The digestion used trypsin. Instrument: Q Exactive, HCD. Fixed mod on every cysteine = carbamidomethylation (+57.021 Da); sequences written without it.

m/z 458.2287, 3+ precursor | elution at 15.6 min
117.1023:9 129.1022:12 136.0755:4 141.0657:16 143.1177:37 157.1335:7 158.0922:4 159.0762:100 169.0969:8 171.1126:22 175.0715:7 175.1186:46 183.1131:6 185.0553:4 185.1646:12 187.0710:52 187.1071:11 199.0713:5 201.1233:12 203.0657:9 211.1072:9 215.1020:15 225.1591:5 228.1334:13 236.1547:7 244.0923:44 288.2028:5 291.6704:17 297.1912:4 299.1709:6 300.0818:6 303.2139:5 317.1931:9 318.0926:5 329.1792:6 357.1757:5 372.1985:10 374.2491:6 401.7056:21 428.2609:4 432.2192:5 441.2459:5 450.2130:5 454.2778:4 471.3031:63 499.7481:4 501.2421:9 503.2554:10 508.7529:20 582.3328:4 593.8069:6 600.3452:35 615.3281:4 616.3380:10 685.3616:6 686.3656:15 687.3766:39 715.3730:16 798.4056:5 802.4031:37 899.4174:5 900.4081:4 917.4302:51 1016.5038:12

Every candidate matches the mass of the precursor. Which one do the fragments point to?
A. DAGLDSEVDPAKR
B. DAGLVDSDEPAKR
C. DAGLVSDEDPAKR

Choice B, DAGLVDSDEPAKR. b and y ions matched: 11 for A, 16 for B and 13 for C.

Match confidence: confident, 99%
Peaks accounted for:
mz,ion
159.0762,a2
471.3031,y4
187.0710,b2
917.4302,y8
175.1186,y1
244.0923,b3
802.4031,y7
143.1177,GL-CO internal
600.3452,y5
171.1126,GL internal
401.7056,y7^2
508.7529,y9^2
291.6704,y5-H2O^2
715.3730,y6
215.1020,VD internal
1016.5038,y9
187.1071,VD-CO internal
203.0657,DS internal
169.0969,PA internal
175.0715,DS-CO internal
236.1547,y4^2
329.1792,a4
374.2491,y3
593.8069,y11^2
300.0818,DSD-H2O internal
899.4174,y8-H2O
318.0926,DSD internal
450.2130,y8-H2O^2
303.2139,y2
357.1757,b4
297.1912,PAK internal
900.4081,y8-NH3
582.3328,y5-H2O
185.0553,DS-H2O internal
499.7481,y9-H2O^2
158.0922,y1-NH3
454.2778,y4-NH3